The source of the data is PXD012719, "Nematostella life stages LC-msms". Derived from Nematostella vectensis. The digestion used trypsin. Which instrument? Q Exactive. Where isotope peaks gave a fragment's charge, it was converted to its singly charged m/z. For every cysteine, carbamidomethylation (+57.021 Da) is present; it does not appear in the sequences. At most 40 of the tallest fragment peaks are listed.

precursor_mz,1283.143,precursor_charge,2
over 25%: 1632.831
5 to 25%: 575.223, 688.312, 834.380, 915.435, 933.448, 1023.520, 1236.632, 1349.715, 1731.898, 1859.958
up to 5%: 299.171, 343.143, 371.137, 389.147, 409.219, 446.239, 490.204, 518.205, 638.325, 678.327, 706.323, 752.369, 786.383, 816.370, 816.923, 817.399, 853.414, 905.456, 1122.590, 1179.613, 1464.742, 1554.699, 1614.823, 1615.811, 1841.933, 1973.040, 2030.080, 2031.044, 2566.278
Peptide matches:
1. EMGAFGLQVPADLGGVGLTNTQYAR, confident, 99%
PTMs: none
Molecular formula: C112H177N31O36S
Calculated mass: 2564.2693 Da
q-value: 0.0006
Protein: Very long-chain specific acyl-CoA dehydrogenase, mitochondrial (NEMVEDRAFT_v1g226991, A7SA87)
Residues: 64-88
Protein's organism: Nematostella vectensis
Observed mass: 2564.271 Da
Annotation: 1632.831: y16, 1731.898: y17, 1349.715: y13, 1023.520: y9, 1236.632: y12, 575.223: b6-H2O, 933.448: b9, 1859.958: y18, 915.435: b9-H2O, 834.380: b8, 688.312: b7-H2O, 446.239: int. FGLQ, 518.205: b5-H2O, 853.414: y7, 1464.742: y14, 371.137: b4-H2O, 1615.811: y16-NH3, 706.323: b7, 1179.613: y11, 299.171: int. GLQ, 816.370: b8-H2O, 816.923: y16++, 678.327: a7, 1841.933: y18-H2O, 752.369: y6, 638.325: y5, 1122.590: y10, 409.219: y3, 2030.080: y20, 1973.040: y19, 389.147: b4, 1614.823: y16-H2O, 905.456: a9